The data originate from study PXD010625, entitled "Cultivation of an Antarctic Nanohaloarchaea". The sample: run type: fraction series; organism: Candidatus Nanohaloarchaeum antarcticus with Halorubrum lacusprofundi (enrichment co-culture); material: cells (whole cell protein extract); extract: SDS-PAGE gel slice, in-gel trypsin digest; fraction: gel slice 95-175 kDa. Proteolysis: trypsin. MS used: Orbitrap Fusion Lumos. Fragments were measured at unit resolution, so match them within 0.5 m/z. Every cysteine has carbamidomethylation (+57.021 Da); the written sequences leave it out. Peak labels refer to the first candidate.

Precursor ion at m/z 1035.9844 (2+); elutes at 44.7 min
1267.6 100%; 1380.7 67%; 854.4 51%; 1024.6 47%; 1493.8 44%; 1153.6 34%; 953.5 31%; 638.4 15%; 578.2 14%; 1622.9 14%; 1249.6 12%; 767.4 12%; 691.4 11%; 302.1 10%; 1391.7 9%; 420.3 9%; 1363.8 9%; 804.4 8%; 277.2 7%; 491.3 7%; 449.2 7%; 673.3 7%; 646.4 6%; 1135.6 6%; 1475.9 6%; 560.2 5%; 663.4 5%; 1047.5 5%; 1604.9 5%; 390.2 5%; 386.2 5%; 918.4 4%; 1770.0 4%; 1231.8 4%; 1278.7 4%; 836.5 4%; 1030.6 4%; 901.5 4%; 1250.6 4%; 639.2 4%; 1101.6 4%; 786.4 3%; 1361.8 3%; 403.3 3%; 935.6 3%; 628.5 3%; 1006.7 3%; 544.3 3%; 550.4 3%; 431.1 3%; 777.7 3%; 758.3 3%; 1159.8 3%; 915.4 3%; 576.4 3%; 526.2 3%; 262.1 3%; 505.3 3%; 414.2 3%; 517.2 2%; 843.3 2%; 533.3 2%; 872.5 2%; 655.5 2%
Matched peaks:
- y12, 1267.6
- y13, 1380.7
- y8, 854.4
- y10, 1024.6
- y14, 1493.8
- y11, 1153.6
- y9, 953.5
- y6, 638.4
- b5, 578.2
- y15, 1622.9
- y12-H2O, 1249.6
- y7, 767.4
- b6, 691.4
- b3, 302.1
- y4, 420.3
- y13-NH3, 1363.8
- b7, 804.4
- y5, 491.3
- b4, 449.2
- b6-H2O, 673.3
- y11-H2O, 1135.6
- y14-H2O, 1475.9
- b5-H2O, 560.2
- a6, 663.4
- b9, 1047.5
- y15-H2O, 1604.9
- b8, 918.4
- y16, 1770.0
- b9-NH3, 1030.6
- b8-NH3, 901.5
- y6 iso1, 639.2
- b10-NH3, 1101.6
- b7-H2O, 786.4
- y4-NH3, 403.3
- y9-H2O, 935.6
- a5, 550.4
- b4-H2O, 431.1
- y2, 262.1
Peptide: DGEFELLNEAVSEFAGTSR - 99%
Molecular formula: C89H135N23O34 | Calculated mass: 2069.9542 Da | Matched intensity: 86% | Bonds covered: 14 of 18 | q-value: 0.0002 | Observed mass: 2069.954 Da | Order not fixed by the main ion series: D1-E3, G16-T17, S18-R19